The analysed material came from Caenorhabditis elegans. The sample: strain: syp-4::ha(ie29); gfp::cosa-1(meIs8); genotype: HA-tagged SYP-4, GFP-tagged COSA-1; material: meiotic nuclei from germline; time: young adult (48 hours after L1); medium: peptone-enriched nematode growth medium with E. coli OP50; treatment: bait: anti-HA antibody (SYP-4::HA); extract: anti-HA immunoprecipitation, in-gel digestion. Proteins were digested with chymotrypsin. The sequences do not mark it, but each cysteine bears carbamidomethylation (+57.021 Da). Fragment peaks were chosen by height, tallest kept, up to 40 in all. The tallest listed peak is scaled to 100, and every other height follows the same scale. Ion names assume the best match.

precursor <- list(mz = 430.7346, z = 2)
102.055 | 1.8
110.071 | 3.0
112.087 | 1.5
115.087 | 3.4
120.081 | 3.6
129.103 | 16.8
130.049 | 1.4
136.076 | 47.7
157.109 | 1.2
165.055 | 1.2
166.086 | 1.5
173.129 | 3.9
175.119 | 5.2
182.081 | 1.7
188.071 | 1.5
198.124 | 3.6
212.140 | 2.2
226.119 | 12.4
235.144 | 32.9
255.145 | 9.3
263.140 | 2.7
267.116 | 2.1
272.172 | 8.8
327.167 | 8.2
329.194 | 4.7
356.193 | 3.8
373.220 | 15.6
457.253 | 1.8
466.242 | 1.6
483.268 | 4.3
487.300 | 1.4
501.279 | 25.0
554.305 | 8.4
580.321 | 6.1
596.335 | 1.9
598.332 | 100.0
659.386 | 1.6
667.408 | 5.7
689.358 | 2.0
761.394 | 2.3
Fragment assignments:
m/z 175.119: y1
m/z 272.172: y2
m/z 373.220: y3
m/z 501.279: y4
m/z 598.332: y5
m/z 761.394: y6
m/z 263.140: b2
m/z 157.109: y1-H2O
m/z 255.145: y2-NH3
m/z 356.193: y3-NH3
m/z 483.268: y4-H2O
m/z 580.321: y5-H2O
m/z 235.144: a2
m/z 198.124: int PQ-CO
m/z 226.119: int PQ
m/z 327.167: int PQT
m/z 112.087: imm. R-NH3
m/z 136.076: imm. Y
Possible identities:
- VYPQTPR (0.99)
Mods: none | Molecular formula: C39H61N11O11 | Calculated monoisotopic mass: 859.4552 Da | Mass error: -0.6 ppm | Share of listed intensity explained: 80% | Backbone bonds with an ion: 6 of 6 | From protein: Vitellogenin-6 (vit-6, P18948) | Position in protein: 1155-1161 | Neutral mass: 859.455 Da | Residues the ladder does not order: none